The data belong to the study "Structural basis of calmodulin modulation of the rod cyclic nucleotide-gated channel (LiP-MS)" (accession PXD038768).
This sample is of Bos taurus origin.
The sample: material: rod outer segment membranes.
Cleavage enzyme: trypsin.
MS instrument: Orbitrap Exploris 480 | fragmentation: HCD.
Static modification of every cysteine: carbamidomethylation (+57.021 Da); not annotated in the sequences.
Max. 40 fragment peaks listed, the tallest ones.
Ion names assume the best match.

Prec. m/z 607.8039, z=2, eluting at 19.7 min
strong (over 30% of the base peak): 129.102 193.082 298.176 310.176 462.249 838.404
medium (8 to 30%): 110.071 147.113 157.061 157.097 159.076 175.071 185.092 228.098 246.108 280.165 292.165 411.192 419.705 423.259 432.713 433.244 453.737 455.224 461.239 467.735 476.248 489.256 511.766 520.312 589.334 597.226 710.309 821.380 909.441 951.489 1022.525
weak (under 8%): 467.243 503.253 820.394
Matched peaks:
110.071: H immonium
175.071: y(2)-H2O
193.082: y(2)
246.108: y(3)-H2O
411.192: b(7)-NH3++
419.705: b(7)++
467.243: b(8)-H2O++
467.735: b(8)-NH3++
476.248: b(8)++
503.253: b(9)-NH3++
511.766: b(9)++
820.394: b(7)-H2O
821.380: b(7)-NH3
838.404: b(7)
951.489: b(8)
1022.525: b(9)
Hits:
#1 IKHEDTNLASS (55%)
#2 LKHEDTNLASS (10%)
#3 another sequence or form (35%)
These differ only by I and L, which have the same mass.
Observed mass: 1213.593 Da